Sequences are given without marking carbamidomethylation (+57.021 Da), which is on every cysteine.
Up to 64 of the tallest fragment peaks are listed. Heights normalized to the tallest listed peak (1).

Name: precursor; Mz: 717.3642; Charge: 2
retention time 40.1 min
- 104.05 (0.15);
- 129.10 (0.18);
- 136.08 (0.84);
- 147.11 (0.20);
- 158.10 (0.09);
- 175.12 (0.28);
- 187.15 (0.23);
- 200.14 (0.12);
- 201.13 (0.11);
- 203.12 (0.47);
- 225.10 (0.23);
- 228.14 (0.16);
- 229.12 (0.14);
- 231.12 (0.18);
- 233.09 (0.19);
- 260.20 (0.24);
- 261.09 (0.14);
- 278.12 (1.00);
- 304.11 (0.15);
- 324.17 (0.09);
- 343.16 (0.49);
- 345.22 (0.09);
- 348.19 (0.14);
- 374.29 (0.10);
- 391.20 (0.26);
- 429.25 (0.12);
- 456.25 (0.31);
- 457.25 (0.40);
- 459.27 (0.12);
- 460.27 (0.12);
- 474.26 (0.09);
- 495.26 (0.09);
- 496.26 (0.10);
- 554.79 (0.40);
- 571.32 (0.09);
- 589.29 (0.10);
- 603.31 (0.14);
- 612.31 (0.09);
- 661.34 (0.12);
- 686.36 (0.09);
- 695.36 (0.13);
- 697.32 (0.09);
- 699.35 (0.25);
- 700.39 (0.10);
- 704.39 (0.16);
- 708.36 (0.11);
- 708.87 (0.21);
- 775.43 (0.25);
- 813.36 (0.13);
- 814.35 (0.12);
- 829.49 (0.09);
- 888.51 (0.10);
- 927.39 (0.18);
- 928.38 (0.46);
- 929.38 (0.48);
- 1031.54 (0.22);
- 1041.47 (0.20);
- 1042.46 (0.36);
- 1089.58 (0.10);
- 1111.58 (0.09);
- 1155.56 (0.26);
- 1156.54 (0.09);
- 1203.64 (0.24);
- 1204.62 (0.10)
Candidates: unidentified
Precursor neutral mass: 1432.714 Da

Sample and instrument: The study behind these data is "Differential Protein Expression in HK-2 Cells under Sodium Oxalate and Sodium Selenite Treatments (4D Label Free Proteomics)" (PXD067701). Sampled organism(s): Homo sapiens. Sample details: strain: HK-2; material: cells; treatment: sodium oxalate. For digestion, trypsin was used. MS/MS on Q Exactive, fragmentation by HCD.